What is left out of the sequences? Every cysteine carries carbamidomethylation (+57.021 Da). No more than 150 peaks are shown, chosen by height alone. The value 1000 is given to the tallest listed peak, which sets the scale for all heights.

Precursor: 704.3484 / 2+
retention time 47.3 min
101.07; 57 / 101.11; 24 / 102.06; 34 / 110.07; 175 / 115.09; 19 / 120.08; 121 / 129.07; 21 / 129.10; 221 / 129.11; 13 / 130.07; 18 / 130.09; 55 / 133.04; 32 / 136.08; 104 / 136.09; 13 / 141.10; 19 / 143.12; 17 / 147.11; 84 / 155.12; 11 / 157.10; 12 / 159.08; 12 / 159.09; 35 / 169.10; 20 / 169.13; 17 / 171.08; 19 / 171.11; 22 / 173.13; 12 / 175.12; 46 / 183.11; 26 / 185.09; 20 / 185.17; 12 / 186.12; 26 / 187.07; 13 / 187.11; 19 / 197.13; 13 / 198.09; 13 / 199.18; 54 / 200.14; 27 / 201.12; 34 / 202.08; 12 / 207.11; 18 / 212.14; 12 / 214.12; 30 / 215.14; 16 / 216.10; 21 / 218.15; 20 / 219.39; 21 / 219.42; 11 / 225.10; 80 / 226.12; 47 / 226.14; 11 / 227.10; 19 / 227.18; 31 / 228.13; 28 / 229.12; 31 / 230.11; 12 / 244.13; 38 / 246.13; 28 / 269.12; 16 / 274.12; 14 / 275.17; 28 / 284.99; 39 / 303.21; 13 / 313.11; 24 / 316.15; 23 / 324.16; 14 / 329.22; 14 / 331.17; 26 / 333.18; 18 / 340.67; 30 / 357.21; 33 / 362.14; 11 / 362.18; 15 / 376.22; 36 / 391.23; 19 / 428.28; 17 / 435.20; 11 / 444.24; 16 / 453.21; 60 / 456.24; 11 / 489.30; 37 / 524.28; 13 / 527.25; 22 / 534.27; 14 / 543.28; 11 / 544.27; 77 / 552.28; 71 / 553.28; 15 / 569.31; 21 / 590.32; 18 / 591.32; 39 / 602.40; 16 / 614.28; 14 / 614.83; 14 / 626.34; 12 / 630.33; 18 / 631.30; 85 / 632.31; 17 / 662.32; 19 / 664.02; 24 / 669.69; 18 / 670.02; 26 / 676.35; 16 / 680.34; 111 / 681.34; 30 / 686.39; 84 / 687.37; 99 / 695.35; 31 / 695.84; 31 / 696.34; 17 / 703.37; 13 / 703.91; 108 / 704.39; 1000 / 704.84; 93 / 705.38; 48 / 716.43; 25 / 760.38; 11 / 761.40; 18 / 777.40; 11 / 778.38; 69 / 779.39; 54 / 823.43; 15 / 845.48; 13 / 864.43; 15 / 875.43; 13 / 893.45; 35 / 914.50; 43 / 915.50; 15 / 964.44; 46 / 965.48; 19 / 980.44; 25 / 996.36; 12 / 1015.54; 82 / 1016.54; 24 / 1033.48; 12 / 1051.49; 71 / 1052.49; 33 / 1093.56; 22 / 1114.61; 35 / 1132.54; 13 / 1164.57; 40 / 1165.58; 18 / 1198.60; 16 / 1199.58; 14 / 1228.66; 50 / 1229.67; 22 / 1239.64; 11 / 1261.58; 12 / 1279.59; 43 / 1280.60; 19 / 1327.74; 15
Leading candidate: KDISWFSPNGEK - 0.99
Modifications: none
Chemical formula: C64H94N16O20
Precursor mass error: -0.6 ppm
Intensity explained: 27%
Backbone bonds with an ion: 10 of 11
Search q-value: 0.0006
From protein: Neural cell adhesion molecule 1 (NCAM1, P13591)
Protein's organism: Homo sapiens
Fragment annotation: y1-H2O = 129.10; imm F = 120.08; y6 = 631.30; y1 = 147.11; y5 = 544.27; y9 = 1051.49; y7 = 778.38; y1-NH3 = 130.09; b2-H2O = 226.12; y8 = 964.44; y11 = 1279.59; y10 = 1164.57; b2 = 244.13; imm W = 159.09; imm E = 102.06; b3 = 357.21; y9+i = 1052.49; p-NH3^2 = 695.84; p-H2O^2 = 695.35; a1 = 101.11; y6^2 = 316.15; y5-NH3 = 527.25; y11+i = 1280.60; b2-NH3 = 227.10; y3 = 333.18; y10+i = 1165.58; b5 = 630.33; y6+i = 632.31; p-NH3^2+i = 696.34; int PNG = 269.12; b4 = 444.24; b7 = 864.43; int ISWF = 534.27; a3 = 329.22; y6-NH3 = 614.28; b10 = 1132.54; b11 = 1261.58; y9-H2O = 1033.48; b6 = 777.40

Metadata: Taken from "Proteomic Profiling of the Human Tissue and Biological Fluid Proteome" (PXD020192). Origin (species): Homo sapiens. Sample details: material: medulla oblongata; clinical group: normal. Digestion: trypsin. Fragmentation was carried out by HCD, with Q Exactive HF as the instrument.